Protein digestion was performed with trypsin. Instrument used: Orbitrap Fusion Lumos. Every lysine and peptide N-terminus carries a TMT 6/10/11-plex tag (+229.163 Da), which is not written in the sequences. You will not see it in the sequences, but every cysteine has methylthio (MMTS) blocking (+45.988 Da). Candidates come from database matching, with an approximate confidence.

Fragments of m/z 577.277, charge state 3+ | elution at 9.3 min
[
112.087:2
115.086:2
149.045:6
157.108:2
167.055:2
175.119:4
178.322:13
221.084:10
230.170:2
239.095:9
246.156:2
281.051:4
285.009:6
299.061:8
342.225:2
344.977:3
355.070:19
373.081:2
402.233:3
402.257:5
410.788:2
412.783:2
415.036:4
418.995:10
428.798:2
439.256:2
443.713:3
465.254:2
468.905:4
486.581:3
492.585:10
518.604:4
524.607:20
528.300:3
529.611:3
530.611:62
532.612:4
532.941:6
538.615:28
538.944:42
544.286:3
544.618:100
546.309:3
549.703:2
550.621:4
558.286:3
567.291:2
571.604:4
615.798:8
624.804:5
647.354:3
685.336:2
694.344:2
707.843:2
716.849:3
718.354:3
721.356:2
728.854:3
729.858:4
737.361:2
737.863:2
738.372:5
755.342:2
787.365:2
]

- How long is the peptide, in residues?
  14 residues.

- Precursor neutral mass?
  Neutral mass = 3 × (m/z − 1.00728) = 1728.809 Da.

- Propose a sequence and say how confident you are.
  ASSATRGS[Phospho]GEDRAR [98%]

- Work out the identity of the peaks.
  y(1) +R at 175.119 | y(2) +A at 246.156 | y(3) +R at 402.257 | b(4) at 546.309 | b(5) +T at 647.354 | b(6)++ +R at 402.233 | y(1)-H2O at 157.108 | y(6)-H2O at 685.336 | b(4)-H2O at 528.300 | b(8)-H3PO4++ at 465.254 | b(10)-H3PO4++ at 558.286 | b(11)-H3PO4++ at 615.798 | precursor-H3PO4+++ at 544.618 | precursor-NH3+++ at 571.604 | immonium R-NH3 at 112.087 | cleaved tag at 230.170

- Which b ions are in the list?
  b4, b5 and b6.

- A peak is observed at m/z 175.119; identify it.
  m/z: 175.119 | Ion: y(1) | Description: the last residue (R), charge 1+

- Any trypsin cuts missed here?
  Missed cleavages: 2; C-terminal to R6 and R12.

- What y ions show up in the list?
  y1, y2 and y3.